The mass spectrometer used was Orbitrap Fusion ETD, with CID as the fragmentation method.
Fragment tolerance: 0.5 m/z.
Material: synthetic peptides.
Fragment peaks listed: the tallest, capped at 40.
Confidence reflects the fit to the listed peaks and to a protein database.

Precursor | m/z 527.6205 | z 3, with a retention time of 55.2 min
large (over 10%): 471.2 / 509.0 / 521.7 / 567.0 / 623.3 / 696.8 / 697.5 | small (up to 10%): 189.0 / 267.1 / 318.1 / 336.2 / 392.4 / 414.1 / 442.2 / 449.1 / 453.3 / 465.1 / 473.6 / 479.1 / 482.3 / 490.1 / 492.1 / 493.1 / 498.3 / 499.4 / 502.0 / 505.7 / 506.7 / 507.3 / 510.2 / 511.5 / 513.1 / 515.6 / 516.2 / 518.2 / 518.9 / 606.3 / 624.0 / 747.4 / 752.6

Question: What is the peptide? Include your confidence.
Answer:
  STFLSVINLLEHHA (prob. 99%)

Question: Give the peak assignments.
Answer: 606.3 [y5]; 567.0 [y10++]; 623.3 [y11++]; 696.8 [y12++]; 747.4 [y13++]; 189.0 [b2]; 336.2 [b3]; 449.1 [b4]; 518.2 [b5-H2O]; 521.7 [parent-H2O+++]